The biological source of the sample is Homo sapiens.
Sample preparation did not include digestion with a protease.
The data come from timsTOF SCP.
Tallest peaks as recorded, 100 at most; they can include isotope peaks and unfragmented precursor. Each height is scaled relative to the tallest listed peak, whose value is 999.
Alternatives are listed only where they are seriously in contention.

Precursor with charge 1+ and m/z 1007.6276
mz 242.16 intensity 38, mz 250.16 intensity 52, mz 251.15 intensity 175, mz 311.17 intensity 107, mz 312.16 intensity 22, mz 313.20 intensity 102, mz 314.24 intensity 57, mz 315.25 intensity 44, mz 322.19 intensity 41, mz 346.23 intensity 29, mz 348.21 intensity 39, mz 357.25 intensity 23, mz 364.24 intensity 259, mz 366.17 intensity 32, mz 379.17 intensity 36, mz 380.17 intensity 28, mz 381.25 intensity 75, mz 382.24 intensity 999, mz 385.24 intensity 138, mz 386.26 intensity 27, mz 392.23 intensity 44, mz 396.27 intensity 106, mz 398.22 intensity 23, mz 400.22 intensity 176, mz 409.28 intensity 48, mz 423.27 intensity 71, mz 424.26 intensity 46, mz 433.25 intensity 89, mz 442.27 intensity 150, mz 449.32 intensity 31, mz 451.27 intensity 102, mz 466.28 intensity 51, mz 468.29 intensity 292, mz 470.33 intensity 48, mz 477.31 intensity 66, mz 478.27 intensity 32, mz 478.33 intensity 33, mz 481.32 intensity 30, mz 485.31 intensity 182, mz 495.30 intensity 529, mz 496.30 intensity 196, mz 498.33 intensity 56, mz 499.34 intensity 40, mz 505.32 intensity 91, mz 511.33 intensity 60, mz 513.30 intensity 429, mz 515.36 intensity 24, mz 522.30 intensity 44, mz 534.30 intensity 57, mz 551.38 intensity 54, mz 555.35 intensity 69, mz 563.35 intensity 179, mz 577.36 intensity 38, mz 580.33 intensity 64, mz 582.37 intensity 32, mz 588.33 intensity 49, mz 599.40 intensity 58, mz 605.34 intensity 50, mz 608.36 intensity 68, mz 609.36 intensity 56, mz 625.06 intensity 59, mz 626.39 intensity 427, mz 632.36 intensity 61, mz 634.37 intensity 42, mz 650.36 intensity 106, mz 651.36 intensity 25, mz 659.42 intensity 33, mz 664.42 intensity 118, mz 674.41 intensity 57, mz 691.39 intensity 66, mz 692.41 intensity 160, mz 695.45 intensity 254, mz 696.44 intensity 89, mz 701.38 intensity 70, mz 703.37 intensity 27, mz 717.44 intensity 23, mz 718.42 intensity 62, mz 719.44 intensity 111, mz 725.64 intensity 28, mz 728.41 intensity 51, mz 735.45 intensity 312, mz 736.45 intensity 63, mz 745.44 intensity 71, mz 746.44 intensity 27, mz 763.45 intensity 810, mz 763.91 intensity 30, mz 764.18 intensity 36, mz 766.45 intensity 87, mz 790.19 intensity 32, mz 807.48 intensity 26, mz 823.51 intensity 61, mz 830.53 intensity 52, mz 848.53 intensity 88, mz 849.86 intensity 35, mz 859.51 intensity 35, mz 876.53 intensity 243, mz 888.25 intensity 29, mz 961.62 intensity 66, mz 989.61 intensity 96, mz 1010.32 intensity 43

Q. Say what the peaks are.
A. y3 +HLL at 382.24 | y6 +SLL at 695.45 | y7 +Q at 823.51 | b4 at 400.22 | b5 +L at 513.30 | b6 +L at 626.39 | b7 +H at 763.45 | b8 +L at 876.53 | y3-H2O at 364.24 | b5-H2O at 495.30 | b7-H2O at 745.44 | b8-NH3 at 859.51 | a5 at 485.31 | a7 at 735.45 | a8 at 848.53 | prec-H2O at 989.61 | int(LH) at 251.15 | int(LQSL) at 442.27 | int(SLLH) at 451.27 | b5-H2O iso1 at 496.30 | y6 iso1 at 696.44 | a7 iso1 at 736.45 | b7-H2O iso1 at 746.44

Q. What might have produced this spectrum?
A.
* ALQSLLHLL: confident, 99%

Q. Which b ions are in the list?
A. b4, b5, b6, b7 and b8.